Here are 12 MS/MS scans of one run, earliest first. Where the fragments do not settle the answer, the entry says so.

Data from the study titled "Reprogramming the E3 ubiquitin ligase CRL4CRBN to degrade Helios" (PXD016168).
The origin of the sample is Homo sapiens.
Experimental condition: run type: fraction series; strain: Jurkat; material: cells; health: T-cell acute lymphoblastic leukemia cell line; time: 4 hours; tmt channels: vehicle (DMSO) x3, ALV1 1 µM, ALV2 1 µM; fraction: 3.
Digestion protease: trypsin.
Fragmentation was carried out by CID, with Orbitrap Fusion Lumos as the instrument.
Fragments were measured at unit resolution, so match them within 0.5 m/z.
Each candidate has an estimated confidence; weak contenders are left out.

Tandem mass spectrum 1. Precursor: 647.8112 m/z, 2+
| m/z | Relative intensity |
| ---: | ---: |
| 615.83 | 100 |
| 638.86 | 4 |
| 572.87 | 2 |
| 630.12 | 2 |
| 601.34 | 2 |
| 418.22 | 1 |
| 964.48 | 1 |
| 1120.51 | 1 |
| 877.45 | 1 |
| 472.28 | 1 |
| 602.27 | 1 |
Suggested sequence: [TMT6plex]-IEEM[Oxidation]ENER
Reliability: probable, 90%
PTMs: a TMT 6/10/11-plex tag on the N-terminus and oxidation on M4
Share of listed intensity explained: 9%
Stretches of unproven order: I1-E2, M4-E5, N6-E7
Peak labels: 418.22 -> y3, 472.28 -> b2, 601.34 -> b3, 877.45 -> b5, 1120.51 -> b7, 638.86 -> p-H2O++

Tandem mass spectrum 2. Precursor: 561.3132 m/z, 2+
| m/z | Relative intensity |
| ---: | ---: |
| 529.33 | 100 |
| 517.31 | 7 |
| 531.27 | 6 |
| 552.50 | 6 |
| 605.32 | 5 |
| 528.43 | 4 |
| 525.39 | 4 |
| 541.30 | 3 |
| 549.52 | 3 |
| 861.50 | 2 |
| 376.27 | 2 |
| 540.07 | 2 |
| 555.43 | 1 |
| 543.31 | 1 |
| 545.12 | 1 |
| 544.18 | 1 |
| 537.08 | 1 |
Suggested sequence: [TMT6plex]-M[Oxidation]IDIQTR
Reliability: possible, 60%
Peak labels: 517.31 -> y4, 605.32 -> b3, 552.50 -> p-H2O++

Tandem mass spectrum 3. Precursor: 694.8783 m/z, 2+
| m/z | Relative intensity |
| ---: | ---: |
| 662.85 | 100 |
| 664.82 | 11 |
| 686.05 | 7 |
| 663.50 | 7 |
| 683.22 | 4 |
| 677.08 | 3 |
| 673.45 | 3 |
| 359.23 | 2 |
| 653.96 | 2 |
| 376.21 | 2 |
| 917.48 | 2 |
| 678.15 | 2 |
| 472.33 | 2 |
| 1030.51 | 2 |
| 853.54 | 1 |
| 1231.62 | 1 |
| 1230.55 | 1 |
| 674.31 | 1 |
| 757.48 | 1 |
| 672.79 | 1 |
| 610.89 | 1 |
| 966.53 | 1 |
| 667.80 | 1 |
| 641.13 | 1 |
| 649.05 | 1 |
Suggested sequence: [TMT6plex]-ELGSM[Oxidation]SYK[TMT6plex]
Reliability: probable, 90%
PTMs: a TMT 6/10/11-plex tag on the N-terminus, oxidation on M5 and a TMT 6/10/11-plex tag on K8
Share of listed intensity explained: 5%
Stretches of unproven order: E1-L2, G3-K8
Peak labels: 472.33 -> b2, 686.05 -> p-H2O++

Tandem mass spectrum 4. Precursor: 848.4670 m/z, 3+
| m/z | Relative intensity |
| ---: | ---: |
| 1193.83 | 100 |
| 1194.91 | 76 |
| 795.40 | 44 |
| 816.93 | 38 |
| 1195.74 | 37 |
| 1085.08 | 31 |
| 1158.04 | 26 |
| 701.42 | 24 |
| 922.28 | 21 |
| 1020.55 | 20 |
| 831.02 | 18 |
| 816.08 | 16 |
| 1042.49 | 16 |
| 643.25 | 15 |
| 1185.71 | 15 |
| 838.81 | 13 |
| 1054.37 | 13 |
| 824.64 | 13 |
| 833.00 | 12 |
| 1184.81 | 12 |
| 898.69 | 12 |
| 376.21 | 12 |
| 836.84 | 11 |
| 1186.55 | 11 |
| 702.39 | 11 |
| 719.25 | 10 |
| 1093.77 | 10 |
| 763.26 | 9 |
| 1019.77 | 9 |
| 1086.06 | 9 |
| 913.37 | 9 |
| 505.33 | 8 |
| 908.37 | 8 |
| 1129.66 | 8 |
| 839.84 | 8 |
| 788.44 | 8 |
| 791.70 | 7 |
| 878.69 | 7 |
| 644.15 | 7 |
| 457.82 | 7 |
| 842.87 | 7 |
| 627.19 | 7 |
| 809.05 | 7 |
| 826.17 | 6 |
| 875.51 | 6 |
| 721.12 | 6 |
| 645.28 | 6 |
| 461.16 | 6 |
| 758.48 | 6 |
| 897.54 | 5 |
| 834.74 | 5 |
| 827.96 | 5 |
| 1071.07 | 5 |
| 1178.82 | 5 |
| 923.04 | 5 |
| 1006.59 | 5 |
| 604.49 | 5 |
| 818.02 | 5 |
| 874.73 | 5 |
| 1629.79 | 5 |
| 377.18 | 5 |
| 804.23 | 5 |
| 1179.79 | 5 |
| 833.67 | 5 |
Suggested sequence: [TMT6plex]-GSSPSIRPIQGSQGSSSPVEK[TMT6plex]
Reliability: confident, 99%
PTMs: a TMT 6/10/11-plex tag on the N-terminus and a TMT 6/10/11-plex tag on K21
Share of listed intensity explained: 22%
Stretches of unproven order: G1-S3, P4-I6, P8-Q13
Peak labels: 376.21 -> y1, 505.33 -> y2, 604.49 -> y3, 701.42 -> y4, 788.44 -> y5, 875.51 -> y6, 1629.79 -> y14, 1042.49 -> y18++, 461.16 -> b3, 758.48 -> b6, 457.82 -> b7++, 763.26 -> b13++, 791.70 -> b14++, 878.69 -> b16++, 922.28 -> b17++, 897.54 -> b7-NH3, 826.17 -> b15-H2O++, 913.37 -> b17-H2O++ or b17-NH3++, 1019.77 -> y8 or b19++, 702.39 -> y4 13C

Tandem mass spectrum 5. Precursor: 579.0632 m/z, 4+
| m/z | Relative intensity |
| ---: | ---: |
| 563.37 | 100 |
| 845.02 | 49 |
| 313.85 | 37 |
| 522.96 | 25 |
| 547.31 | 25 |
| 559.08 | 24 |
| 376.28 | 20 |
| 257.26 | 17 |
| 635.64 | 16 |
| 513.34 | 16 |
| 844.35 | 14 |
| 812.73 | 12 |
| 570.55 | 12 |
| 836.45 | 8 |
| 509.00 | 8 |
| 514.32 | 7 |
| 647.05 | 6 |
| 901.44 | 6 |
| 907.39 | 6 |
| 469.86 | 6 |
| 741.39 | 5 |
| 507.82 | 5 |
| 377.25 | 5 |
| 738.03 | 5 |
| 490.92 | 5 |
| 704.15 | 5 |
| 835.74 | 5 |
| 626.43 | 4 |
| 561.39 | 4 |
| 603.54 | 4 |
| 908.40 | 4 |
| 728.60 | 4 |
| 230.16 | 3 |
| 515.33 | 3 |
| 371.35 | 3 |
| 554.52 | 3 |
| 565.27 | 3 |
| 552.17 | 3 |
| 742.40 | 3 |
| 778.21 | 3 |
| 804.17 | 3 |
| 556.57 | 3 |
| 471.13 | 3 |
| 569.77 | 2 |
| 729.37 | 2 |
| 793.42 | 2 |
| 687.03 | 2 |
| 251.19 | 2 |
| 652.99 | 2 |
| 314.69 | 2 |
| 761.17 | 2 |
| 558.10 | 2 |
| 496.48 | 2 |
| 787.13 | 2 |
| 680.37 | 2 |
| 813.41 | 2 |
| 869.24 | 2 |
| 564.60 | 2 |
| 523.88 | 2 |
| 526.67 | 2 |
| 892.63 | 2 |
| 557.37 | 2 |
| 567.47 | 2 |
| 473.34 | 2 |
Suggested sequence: [TMT6plex]-M[Oxidation]ESSINHISQTVDIHK[TMT6plex]
Reliability: confident, 99%
PTMs: a TMT 6/10/11-plex tag on the N-terminus, oxidation on M1 and a TMT 6/10/11-plex tag on K16
Share of listed intensity explained: 36%
Stretches of unproven order: M1-S4, I8-Q10, T11-V12
Peak labels: 376.28 -> y1, 513.34 -> y2, 257.26 -> y2++, 626.43 -> y3, 313.85 -> y3++, 741.39 -> y4, 635.64 -> y9++, 680.37 -> b4, 793.42 -> b5, 907.39 -> b6, 522.96 -> b7++, 687.03 -> b10++, 844.35 -> b13++, 565.27 -> a3, 570.55 -> b8-H2O++ or y8-NH3++, 514.32 -> y2 13C, 742.40 -> y4 13C, 908.40 -> b6 13C

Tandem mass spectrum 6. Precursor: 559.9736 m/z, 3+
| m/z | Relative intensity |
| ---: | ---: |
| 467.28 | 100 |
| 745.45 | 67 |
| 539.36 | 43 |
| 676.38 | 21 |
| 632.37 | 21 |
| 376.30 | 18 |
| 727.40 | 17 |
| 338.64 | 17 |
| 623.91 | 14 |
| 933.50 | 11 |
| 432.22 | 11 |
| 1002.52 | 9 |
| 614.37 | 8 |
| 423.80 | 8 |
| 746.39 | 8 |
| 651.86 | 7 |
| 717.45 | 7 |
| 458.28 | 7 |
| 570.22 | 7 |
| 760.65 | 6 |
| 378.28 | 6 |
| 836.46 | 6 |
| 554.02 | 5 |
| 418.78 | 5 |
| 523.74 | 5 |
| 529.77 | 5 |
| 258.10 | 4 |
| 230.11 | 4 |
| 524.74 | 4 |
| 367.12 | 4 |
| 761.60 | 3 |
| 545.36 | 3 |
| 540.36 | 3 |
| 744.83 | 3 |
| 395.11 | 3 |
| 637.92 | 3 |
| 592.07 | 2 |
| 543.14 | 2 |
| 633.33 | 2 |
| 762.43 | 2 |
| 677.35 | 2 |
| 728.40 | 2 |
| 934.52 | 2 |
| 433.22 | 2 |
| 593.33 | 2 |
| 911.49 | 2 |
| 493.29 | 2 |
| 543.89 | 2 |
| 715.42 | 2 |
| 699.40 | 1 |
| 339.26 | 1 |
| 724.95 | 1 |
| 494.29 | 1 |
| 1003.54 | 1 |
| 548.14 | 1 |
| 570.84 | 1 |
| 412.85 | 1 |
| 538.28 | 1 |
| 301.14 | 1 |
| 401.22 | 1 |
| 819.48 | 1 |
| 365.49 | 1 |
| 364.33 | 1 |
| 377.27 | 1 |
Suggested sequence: [TMT6plex]-SDISIPC[Carbamidomethyl]HYK[TMT6plex]
Reliability: confident, 99%
PTMs: a TMT 6/10/11-plex tag on the N-terminus, carbamidomethylation on C7 and a TMT 6/10/11-plex tag on K10
Share of listed intensity explained: 80%
Stretches of unproven order: S1-D2
Peak labels: 376.30 -> y1, 539.36 -> y2, 676.38 -> y3, 338.64 -> y3++, 836.46 -> y4, 418.78 -> y4++, 933.50 -> y5, 467.28 -> y5++, 523.74 -> y6++, 623.91 -> y8++, 432.22 -> b2, 545.36 -> b3, 632.37 -> b4, 745.45 -> b5, 1002.52 -> b7, 570.22 -> b8++, 651.86 -> b9++, 614.37 -> b4-H2O, 727.40 -> b5-H2O, 377.27 -> y1 13C, 433.22 -> b2 13C, 540.36 -> y2 13C, 633.33 -> b4 13C, 677.35 -> y3 13C, 728.40 -> b5-H2O 13C, 746.39 -> b5 13C, 934.52 -> y5 13C, 1003.54 -> b7 13C

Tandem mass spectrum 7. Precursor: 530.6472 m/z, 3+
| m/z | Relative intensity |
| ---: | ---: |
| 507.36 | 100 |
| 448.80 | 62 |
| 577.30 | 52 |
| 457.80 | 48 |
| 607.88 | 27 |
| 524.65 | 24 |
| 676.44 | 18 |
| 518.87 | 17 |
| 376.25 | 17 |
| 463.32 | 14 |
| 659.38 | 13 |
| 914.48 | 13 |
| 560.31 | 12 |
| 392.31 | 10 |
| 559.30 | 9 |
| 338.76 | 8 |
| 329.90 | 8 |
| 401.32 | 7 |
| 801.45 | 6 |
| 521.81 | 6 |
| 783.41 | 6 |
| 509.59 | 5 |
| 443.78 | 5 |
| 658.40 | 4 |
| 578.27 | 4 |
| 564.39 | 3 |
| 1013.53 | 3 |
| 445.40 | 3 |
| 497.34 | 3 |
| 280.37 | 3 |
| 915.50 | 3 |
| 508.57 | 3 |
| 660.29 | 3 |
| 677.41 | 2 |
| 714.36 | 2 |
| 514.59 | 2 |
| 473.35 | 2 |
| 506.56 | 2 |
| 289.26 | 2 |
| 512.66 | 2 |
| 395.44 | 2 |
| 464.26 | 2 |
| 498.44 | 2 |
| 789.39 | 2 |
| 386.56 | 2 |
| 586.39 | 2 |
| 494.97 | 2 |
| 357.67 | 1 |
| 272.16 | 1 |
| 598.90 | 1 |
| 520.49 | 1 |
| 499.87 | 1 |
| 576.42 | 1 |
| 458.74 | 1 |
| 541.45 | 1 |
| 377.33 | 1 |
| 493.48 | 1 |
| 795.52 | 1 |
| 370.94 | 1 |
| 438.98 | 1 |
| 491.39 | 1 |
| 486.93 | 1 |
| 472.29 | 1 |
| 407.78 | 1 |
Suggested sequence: [TMT6plex]-DLQQSLVNSK[TMT6plex]
Reliability: confident, 99%
PTMs: a TMT 6/10/11-plex tag on the N-terminus and a TMT 6/10/11-plex tag on K10
Share of listed intensity explained: 84%
Stretches of unproven order: D1-Q4
Peak labels: 376.25 -> y1, 463.32 -> y2, 577.30 -> y3, 289.26 -> y3++, 676.44 -> y4, 338.76 -> y4++, 395.44 -> y5++, 714.36 -> b4, 801.45 -> b5, 401.32 -> b5++, 914.48 -> b6, 457.80 -> b6++, 1013.53 -> b7, 507.36 -> b7++, 564.39 -> b8++, 607.88 -> b9++, 559.30 -> y3-H2O, 560.31 -> y3-NH3, 658.40 -> y4-H2O, 659.38 -> y4-NH3, 783.41 -> b5-H2O, 392.31 -> b5-H2O++, 448.80 -> b6-H2O++, 524.65 -> p-H2O+++, 377.33 -> y1 13C, 464.26 -> y2 13C, 578.27 -> y3 13C, 660.29 -> y4-NH3 13C, 677.41 -> y4 13C, 915.50 -> b6 13C

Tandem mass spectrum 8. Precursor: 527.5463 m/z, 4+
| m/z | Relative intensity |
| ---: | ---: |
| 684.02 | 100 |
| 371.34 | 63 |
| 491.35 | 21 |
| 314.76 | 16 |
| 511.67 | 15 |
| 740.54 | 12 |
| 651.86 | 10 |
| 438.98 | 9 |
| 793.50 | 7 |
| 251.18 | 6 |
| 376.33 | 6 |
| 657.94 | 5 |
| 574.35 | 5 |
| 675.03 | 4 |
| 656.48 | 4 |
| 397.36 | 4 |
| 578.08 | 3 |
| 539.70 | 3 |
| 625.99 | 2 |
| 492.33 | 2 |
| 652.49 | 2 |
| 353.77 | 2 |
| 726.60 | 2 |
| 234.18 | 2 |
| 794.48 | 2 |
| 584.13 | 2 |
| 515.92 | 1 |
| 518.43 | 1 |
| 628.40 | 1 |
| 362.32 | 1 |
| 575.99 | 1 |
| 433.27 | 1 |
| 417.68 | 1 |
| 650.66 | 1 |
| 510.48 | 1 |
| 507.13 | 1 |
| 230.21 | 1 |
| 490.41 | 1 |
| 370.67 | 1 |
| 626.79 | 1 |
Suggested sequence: [TMT6plex]-IALEHPM[Oxidation]LTDIHDK[TMT6plex]
Reliability: confident, 99%
PTMs: a TMT 6/10/11-plex tag on the N-terminus, oxidation on M7 and a TMT 6/10/11-plex tag on K14
Share of listed intensity explained: 78%
Stretches of unproven order: I1-E4, P6-D10
Peak labels: 376.33 -> y1, 491.35 -> y2, 314.76 -> y3++, 371.34 -> y4++, 657.94 -> y9++, 438.98 -> y9+++, 726.60 -> y10++, 656.48 -> b4, 793.50 -> b5, 684.02 -> b10++, 740.54 -> b11++, 675.03 -> b10-H2O++, 492.33 -> y2 13C, 794.48 -> b5 13C

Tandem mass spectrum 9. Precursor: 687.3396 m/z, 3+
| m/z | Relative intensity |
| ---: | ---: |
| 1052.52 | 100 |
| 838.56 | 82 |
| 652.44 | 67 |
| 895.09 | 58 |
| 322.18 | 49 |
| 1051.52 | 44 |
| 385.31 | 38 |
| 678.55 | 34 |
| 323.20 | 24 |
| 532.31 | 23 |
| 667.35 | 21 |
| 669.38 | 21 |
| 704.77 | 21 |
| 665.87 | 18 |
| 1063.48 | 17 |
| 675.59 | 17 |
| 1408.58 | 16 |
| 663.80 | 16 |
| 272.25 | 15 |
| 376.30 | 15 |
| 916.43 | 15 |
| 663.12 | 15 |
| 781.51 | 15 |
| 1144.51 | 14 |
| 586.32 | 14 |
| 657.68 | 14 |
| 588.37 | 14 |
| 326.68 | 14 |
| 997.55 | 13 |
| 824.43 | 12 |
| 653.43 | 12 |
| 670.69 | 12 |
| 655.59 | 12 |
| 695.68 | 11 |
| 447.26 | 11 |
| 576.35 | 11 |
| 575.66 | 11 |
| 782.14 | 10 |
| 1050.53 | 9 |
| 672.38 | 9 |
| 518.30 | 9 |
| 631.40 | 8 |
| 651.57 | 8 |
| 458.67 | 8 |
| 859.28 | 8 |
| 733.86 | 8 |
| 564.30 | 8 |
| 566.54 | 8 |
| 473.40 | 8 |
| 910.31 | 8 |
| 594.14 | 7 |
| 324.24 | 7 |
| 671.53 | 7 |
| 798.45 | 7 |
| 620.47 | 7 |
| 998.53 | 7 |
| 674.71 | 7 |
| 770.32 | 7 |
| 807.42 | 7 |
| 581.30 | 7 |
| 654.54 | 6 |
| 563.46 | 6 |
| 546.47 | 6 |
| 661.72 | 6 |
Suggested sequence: [TMT6plex]-SYTMM[Oxidation]GFSEEPGIIPR
Reliability: likely, 70%
Lower-ranked matches: [TMT6plex]-SYTM[Oxidation]MGFSEEPGIIPR (unlikely, 30%)
The peaks do not settle the modification site.
Peak labels (best match): 272.25 -> y2, 385.31 -> y3, 652.44 -> y6, 326.68 -> y6++, 781.51 -> y7, 997.55 -> y9, 1144.51 -> y10, 674.71 -> y12++, 581.30 -> b3, 859.28 -> b5, 916.43 -> b6, 1063.48 -> b7, 532.31 -> b7++, 575.66 -> b8++, 1408.58 -> b10, 704.77 -> b10++, 838.56 -> b13++, 895.09 -> b14++, 665.87 -> y12-H2O++, 563.46 -> b3-H2O, 631.40 -> b9-H2O++, 782.14 -> b12++ or y14-H2O++, 653.43 -> y6 13C, 998.53 -> y9 13C

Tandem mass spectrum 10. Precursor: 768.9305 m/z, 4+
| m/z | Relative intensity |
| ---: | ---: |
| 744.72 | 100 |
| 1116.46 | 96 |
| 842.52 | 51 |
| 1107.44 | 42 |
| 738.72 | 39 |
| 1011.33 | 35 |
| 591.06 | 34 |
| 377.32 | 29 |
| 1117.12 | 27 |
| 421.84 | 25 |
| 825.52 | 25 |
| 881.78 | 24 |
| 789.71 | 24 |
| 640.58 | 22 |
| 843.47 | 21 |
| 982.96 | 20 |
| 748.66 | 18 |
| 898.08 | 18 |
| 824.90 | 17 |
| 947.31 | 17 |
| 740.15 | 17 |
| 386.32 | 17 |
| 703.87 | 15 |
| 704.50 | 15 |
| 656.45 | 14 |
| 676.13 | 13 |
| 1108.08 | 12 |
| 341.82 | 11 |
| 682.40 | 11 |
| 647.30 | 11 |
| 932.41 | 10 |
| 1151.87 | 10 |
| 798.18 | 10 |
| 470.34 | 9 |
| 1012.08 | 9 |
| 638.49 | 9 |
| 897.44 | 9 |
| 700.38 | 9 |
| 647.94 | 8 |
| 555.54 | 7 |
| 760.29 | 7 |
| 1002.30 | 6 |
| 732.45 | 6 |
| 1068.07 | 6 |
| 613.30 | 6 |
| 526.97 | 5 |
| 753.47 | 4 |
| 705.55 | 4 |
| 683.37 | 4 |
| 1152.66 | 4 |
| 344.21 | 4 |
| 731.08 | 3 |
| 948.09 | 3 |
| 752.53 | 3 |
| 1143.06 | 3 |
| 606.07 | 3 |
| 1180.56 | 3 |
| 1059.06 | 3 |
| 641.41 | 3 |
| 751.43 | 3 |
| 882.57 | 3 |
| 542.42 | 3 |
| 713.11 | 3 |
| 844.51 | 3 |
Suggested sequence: [TMT6plex]-NPTASAAPLGTTLAVQAVPTAHSIVQATR
Reliability: confident, 99%
PTMs: a TMT 6/10/11-plex tag on the N-terminus
Share of listed intensity explained: 58%
Stretches of unproven order: P2-A4, P8-L9, P19-R29
Peak labels: 1180.56 -> y11, 591.06 -> y11++, 640.58 -> y12++, 676.13 -> y13++, 740.15 -> y14++, 789.71 -> y15++, 824.90 -> y16++, 881.78 -> y17++, 932.41 -> y18++, 982.96 -> y19++, 1011.33 -> y20++, 1116.46 -> y22++, 744.72 -> y22+++, 1151.87 -> y23++, 344.21 -> b1, 613.30 -> b4, 700.38 -> b5, 842.52 -> b7, 748.66 -> b14++, 798.18 -> b15++, 897.44 -> b17++, 947.31 -> b18++, 731.08 -> y14-H2O++, 682.40 -> b5-H2O, 753.47 -> b6-H2O, 843.47 -> b7 13C

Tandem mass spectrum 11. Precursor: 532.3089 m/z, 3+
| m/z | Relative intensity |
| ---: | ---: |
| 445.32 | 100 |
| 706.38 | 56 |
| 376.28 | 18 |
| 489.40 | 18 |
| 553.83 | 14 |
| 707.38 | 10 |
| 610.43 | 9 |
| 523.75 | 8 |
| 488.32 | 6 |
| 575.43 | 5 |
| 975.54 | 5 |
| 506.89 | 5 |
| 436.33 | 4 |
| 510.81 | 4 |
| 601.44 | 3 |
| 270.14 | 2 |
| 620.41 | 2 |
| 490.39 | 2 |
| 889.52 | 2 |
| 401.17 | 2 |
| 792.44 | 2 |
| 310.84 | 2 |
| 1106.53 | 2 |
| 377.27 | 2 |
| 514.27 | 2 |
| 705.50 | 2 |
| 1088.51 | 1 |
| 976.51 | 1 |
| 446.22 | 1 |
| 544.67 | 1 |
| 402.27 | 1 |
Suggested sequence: [TMT6plex]-FIDLSADDIK[TMT6plex]
Reliability: probable, 90%
Lower-ranked matches: [TMT6plex]-SEPYTEGLLK[TMT6plex] (unlikely, 5%)
Another sequence also explains some of the peaks.
PTMs: a TMT 6/10/11-plex tag on the N-terminus and a TMT 6/10/11-plex tag on K10
Share of listed intensity explained: 14%
Stretches of unproven order: F1-I2, D3-D8
Peak labels (best match): 376.28 -> y1, 489.40 -> y2, 490.39 -> b2, 1106.53 -> b8

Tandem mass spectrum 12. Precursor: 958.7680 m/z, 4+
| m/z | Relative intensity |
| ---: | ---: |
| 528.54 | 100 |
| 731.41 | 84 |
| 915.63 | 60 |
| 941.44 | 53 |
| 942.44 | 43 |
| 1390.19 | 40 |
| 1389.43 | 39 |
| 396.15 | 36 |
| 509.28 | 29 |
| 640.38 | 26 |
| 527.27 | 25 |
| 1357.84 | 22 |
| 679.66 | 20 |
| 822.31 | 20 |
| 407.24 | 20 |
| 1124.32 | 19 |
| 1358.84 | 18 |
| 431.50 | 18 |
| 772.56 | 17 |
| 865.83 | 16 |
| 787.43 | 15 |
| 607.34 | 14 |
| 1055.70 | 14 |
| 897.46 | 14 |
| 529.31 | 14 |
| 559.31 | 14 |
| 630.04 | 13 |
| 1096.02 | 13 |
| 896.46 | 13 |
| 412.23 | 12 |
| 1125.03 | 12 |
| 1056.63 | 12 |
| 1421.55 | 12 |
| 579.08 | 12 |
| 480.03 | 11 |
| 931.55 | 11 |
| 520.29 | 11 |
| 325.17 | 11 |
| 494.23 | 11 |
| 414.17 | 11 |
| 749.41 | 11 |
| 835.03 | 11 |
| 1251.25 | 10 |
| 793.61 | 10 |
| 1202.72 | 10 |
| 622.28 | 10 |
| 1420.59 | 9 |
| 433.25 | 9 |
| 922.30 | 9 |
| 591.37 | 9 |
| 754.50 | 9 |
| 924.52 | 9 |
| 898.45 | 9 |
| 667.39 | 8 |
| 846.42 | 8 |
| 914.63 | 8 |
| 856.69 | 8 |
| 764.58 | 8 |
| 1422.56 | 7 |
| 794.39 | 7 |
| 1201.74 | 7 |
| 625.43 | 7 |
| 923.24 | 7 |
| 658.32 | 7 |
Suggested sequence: [TMT6plex]-IMTTLSVLLGVDLGSMDEEEEIATPPPPPPPK[TMT6plex]
Reliability: probable, 90%
PTMs: a TMT 6/10/11-plex tag on the N-terminus and a TMT 6/10/11-plex tag on K32
Share of listed intensity explained: 27%
Stretches of unproven order: I1-L9, G10-V11, D12-L13, S15-A23, P29-K32
Peak labels: 667.39 -> y4, 764.58 -> y5, 431.50 -> y6++, 480.03 -> y7++, 1055.70 -> y8, 528.54 -> y8++, 579.08 -> y9++, 1096.02 -> y18++, 1124.32 -> y19++, 1201.74 -> b9, 1357.84 -> b11, 1389.43 -> b24++, 658.32 -> b4-H2O, 922.30 -> b16-H2O++, 1056.63 -> y8 13C, 1358.84 -> b11 13C